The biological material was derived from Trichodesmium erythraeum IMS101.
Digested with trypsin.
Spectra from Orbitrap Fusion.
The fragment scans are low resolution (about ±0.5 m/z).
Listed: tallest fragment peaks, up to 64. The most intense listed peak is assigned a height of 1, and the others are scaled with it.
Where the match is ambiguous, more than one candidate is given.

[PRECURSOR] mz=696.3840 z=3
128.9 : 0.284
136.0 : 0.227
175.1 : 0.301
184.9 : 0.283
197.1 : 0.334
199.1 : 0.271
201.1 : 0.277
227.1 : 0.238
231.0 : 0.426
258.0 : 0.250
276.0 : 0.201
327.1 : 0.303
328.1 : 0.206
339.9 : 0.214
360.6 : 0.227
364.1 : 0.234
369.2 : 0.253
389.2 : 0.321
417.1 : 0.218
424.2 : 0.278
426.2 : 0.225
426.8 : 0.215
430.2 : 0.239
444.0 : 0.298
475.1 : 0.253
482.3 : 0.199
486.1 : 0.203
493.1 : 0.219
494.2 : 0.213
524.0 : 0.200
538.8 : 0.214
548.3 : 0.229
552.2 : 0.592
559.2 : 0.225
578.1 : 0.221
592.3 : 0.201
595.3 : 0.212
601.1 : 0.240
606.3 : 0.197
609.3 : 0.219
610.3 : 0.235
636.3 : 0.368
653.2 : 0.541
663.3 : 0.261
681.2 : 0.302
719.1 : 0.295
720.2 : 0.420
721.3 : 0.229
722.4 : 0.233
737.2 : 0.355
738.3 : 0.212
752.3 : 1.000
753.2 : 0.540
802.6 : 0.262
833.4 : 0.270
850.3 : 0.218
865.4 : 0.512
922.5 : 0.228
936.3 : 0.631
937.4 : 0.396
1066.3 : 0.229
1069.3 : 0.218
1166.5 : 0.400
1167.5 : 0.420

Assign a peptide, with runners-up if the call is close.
{"QGKPVVQLATEAIAEYLEK": "almost certain, 99%"}

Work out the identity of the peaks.
ion	m/z
y1-H2O	128.9
imm(Y)	136.0
y2-H2O	258.0
y2	276.0
b7^2	369.2
y3	389.2
b5-NH3	493.1
y4	552.2
b6-NH3	592.3
b6	609.3
y5-H2O	663.3
y5	681.2
b7	737.2
b7 iso1	738.3
y6	752.3
y6 iso1	753.2
b8-NH3	833.4
b8 or b16^2	850.3
y7	865.4
y8	936.3
y8 iso1	937.4
y10	1166.5

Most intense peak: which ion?
m/z 752.3 represents y6, namely the last 6 residues (AEYLEK), charge 1+.